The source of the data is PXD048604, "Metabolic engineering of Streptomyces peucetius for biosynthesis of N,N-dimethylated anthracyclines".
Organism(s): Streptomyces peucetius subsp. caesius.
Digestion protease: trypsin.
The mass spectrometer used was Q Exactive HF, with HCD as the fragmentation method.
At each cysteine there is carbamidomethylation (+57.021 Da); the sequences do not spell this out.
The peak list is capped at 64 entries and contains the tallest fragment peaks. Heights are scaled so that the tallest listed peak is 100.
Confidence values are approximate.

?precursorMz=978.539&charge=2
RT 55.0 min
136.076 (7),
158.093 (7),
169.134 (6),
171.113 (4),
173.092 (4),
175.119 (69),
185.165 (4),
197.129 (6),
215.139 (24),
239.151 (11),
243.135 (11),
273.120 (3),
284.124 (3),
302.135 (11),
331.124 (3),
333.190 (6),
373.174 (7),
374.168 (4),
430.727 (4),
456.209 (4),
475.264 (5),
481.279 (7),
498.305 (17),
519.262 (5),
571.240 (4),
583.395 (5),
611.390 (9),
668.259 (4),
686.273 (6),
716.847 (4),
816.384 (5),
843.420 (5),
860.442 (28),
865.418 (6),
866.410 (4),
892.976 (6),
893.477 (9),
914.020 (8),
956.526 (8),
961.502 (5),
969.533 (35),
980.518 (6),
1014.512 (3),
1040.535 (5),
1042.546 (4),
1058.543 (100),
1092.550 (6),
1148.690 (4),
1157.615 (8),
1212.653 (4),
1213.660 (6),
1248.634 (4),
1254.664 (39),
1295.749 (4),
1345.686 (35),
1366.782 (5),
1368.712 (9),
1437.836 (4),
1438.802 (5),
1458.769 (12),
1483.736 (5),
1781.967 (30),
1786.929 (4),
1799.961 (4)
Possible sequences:
  EIVRLPGVNLGFAAQTDR [confident, 99%]
Chemical formula: C86H142N26O26 | Theoretical neutral mass: 1955.0589 Da | Cleavages seen: 12 of 17 | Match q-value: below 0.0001 | Measured neutral mass: 1955.063 Da | Stretches of unproven order: V3-R4, G7-V8, N9-L10, Q15-D17
Marked peaks:
136.076 (7) (unassigned),
158.093 (7) (y_1-NH3),
169.134 (6) (unassigned),
171.113 (4) (int(LG)),
173.092 (4) (unassigned),
175.119 (69) (y_1),
185.165 (4) (unassigned),
197.129 (6) (unassigned),
215.139 (24) (a_2),
239.151 (11) (unassigned),
243.135 (11) (b_2),
273.120 (3) (y_2-NH3),
284.124 (3) (unassigned),
302.135 (11) (unassigned),
331.124 (3) (unassigned),
333.190 (6) (unassigned),
373.174 (7) (unassigned),
374.168 (4) (y_3-NH3),
430.727 (4) (unassigned),
456.209 (4) (unassigned),
475.264 (5) (unassigned),
481.279 (7) (b_4-NH3),
498.305 (17) (b_4),
519.262 (5) (y_4),
571.240 (4) (unassigned),
583.395 (5) (a_5),
611.390 (9) (b_5),
668.259 (4) (unassigned),
686.273 (6) (unassigned),
716.847 (4) (unassigned),
816.384 (5) (unassigned),
843.420 (5) (unassigned),
860.442 (28) (unassigned),
865.418 (6) (y_8),
866.410 (4) (unassigned),
892.976 (6) (unassigned),
893.477 (9) (unassigned),
914.020 (8) (y_17++),
956.526 (8) (unassigned),
961.502 (5) (unassigned),
969.533 (35) (parent-H2O++),
980.518 (6) (unassigned),
1014.512 (3) (unassigned),
1040.535 (5) (unassigned),
1042.546 (4) (unassigned),
1058.543 (100) (unassigned),
1092.550 (6) (y_10),
1148.690 (4) (b_11),
1157.615 (8) (unassigned),
1212.653 (4) (unassigned),
1213.660 (6) (unassigned),
1248.634 (4) (y_12),
1254.664 (39) (unassigned),
1295.749 (4) (b_12),
1345.686 (35) (y_13),
1366.782 (5) (b_13),
1368.712 (9) (unassigned),
1437.836 (4) (b_14),
1438.802 (5) (unassigned),
1458.769 (12) (y_14),
1483.736 (5) (unassigned),
1781.967 (30) (b_17),
1786.929 (4) (unassigned),
1799.961 (4) (unassigned)
Likely co-fragmented peptide: SDVATDNPVPTPPFWGTR/2 at m/z 978.98, with 302.135 (b_3), 333.190 (y_3), 373.174 (b_4), 860.442 (y_7), 1058.543 (y_9), 1157.615 (y_10), 1254.664 (y_11), 1368.712 (y_12), 1483.736 (y_13)